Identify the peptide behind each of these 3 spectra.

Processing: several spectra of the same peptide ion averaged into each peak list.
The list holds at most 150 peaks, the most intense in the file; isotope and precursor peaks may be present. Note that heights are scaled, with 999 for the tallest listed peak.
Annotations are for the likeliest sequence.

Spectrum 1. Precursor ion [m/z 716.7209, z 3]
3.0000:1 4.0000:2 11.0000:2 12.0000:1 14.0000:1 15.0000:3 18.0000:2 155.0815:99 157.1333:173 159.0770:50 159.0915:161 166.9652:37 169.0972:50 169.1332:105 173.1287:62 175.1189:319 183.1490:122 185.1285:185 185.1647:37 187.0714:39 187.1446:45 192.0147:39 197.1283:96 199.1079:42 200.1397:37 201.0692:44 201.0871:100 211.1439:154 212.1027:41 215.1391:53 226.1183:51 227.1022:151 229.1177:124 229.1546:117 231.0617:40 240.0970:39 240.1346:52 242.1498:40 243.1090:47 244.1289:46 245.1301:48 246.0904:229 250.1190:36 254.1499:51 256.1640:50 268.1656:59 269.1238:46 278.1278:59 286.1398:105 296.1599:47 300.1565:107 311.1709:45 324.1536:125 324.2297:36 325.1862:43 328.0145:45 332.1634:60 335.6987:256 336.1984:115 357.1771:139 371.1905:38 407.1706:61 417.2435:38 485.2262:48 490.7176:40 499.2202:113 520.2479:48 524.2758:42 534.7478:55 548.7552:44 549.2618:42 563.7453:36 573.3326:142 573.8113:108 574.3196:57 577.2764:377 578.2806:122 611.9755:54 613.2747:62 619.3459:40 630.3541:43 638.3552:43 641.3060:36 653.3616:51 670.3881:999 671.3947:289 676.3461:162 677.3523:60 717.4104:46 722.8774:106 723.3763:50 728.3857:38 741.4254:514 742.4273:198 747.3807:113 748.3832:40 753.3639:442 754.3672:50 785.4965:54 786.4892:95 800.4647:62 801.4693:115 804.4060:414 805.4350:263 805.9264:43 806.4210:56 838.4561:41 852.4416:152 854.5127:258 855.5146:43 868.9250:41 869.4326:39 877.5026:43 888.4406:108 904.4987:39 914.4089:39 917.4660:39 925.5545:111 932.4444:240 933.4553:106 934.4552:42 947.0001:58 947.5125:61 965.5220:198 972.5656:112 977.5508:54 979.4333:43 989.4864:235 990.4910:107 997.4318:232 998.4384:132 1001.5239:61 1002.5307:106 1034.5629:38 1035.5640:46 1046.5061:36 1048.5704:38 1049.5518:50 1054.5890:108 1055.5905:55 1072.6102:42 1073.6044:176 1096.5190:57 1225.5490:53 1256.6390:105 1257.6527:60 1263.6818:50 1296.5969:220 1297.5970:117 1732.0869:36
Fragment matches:
y8: 804.4060
y5: 577.2764
y1: 175.1189
y10: 989.4864
y6: 676.3461
y5 isotope: 578.2806
y7: 747.3807
y10 isotope: 990.4910
y13: 1256.6390
y3: 407.1706
y19^2+ isotope: 947.5125
y6 isotope: 677.3523
y13 isotope: 1257.6527
y2: 278.1278
y19^2+: 947.0001
b3: 256.1640
y4: 520.2479
y7 isotope: 748.3832
Top hit: AALPPEISLPAVGQGAVGIECR, 99%
Residues the ladder does not order: A1-L3, P4-L9, P10-V12, G13-Q14

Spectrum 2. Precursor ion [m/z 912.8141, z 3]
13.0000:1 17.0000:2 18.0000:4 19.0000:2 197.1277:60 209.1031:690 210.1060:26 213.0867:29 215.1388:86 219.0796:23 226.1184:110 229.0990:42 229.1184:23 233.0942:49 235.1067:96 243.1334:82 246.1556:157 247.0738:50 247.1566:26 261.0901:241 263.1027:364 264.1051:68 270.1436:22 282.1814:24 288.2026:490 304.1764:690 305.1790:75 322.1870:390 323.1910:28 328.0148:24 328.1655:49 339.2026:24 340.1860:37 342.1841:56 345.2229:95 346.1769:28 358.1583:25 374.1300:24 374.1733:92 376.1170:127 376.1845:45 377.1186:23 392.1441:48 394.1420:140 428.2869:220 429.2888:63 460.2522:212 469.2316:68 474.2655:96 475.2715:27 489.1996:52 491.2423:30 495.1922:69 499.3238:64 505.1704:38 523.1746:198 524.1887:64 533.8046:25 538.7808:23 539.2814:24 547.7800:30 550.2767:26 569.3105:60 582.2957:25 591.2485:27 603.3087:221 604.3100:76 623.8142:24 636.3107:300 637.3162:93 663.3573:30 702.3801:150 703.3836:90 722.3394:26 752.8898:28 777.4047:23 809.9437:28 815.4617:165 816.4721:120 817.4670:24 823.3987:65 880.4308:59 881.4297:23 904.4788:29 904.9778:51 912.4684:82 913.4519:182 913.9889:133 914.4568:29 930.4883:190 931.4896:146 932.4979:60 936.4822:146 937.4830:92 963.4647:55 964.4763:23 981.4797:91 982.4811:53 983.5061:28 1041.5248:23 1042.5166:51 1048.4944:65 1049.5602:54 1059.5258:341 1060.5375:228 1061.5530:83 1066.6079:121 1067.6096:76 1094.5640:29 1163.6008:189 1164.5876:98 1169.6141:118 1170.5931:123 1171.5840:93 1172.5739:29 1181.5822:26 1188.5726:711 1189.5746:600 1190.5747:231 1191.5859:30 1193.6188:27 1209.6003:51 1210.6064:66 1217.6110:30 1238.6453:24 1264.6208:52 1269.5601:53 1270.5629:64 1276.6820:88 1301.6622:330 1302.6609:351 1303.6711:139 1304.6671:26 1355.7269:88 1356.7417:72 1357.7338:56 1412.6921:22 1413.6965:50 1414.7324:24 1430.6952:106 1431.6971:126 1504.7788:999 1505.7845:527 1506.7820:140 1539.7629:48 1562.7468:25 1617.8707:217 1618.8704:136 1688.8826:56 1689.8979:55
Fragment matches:
b7: 636.3107
y4: 428.2869
y10: 1066.6079
y11: 1169.6141
b7 isotope: 637.3162
b10: 981.4797
y13: 1355.7269
y10 isotope: 1067.6096
y13 isotope: 1356.7417
y5: 499.3238
y4 isotope: 429.2888
b9: 880.4308
y13 2nd isotope: 1357.7338
b10-H2O: 963.4647
b10 isotope: 982.4811
b13-H2O: 1264.6208
b10^2+: 491.2423
b11^2+: 547.7800
b11: 1094.5640
b12: 1181.5822
y10^2+: 533.8046
b12-H2O^2+: 582.2957
b11-H2O^2+ isotope: 539.2814
b10-H2O isotope: 964.4763
b9 isotope: 881.4297
b11-H2O^2+: 538.7808
Top hit: AADAHGIPFTLSTVSVCPIEEVAPAIK, 90%
Residues the ladder does not order: A1-I7, P8-F9, T13-V14, S15-V16, P18-V22, P24-K27

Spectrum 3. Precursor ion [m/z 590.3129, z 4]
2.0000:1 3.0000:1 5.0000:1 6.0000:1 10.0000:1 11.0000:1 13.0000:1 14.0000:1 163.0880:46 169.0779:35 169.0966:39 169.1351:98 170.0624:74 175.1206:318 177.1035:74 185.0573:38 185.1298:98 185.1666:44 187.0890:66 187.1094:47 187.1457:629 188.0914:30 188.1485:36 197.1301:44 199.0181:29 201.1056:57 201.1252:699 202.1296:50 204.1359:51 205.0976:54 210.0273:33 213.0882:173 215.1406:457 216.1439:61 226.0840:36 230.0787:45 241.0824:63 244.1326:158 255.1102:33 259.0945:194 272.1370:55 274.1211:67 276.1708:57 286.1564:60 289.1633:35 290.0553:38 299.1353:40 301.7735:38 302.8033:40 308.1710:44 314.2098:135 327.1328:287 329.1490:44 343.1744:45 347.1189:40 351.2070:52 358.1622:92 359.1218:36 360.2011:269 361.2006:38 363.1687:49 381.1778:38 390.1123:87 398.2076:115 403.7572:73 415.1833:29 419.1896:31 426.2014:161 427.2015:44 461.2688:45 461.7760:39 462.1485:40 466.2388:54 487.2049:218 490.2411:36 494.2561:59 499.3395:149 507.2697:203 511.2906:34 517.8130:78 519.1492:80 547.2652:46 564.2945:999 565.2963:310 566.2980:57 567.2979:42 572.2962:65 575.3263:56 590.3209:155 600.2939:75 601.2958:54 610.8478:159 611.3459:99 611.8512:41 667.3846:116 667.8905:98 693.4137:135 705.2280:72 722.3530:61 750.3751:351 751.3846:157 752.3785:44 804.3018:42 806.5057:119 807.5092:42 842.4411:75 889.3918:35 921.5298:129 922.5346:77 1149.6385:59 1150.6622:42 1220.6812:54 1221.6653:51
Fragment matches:
a2: 201.1252
y1: 175.1206
int(PDN): 327.1328
b4: 487.2049
int(PDNV): 426.2014
y10^2+: 610.8478
parent^4+: 590.3209
y4: 499.3395
y5: 693.4137
y7: 921.5298
y6: 806.5057
y11^2+: 667.3846
y10^2+ isotope: 611.3459
y11^2+ isotope: 667.8905
b3: 358.1622
y8^2+: 517.8130
y7 isotope: 922.5346
b5: 600.2939
y6^2+: 403.7572
a5: 572.2962
y9: 1149.6385
y9^2+: 575.3263
b5 isotope: 601.2958
y10: 1220.6812
y10 isotope: 1221.6653
a2 isotope: 202.1296
y7^2+: 461.2688
int(DNV): 329.1490
int(PDNV) isotope: 427.2015
y6 isotope: 807.5092
y10^2+ 2nd isotope: 611.8512
y7^2+ isotope: 461.7760
int(ADLD): 415.1833
Top hit: DLEEIPDNVIADLDIH(cam)PVKR, 99%
Residues the ladder does not order: D1-E3, P6-V9, P17-K19

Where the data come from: Biological source: Escherichia coli. The fragmentation method was HCD.